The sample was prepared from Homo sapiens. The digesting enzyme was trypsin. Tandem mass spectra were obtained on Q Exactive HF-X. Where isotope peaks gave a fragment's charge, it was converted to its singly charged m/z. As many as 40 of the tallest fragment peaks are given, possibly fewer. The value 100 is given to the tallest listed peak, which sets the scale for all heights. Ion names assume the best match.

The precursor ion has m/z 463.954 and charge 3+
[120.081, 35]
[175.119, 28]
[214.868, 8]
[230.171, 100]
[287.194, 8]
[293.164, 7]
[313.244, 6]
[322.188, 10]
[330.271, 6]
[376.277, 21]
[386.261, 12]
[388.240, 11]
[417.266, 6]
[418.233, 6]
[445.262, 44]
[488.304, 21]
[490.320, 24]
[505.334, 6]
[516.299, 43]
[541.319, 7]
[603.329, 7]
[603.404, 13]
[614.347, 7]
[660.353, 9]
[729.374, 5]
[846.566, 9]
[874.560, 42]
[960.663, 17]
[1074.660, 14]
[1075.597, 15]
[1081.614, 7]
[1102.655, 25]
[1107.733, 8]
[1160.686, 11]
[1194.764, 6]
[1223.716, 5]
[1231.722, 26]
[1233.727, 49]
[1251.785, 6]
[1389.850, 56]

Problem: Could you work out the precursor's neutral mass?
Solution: Result 1388.840 Da; calc: (m/z − 1.00728) × 3.

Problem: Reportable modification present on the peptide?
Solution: The answer is yes: a TMT 6/10/11-plex tag on the N-terminus and a TMT 6/10/11-plex tag on K4.

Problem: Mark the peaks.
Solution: tag ion 230.171, parent 1389.850, y4 516.299, b4 874.560, y1 175.119, b6 1102.655, a6 1074.660, a4 846.566, b1 287.194, b2 418.233

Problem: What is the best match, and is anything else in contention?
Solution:
1. [+229.1629]-GMVK[+229.1629]PMIR	95%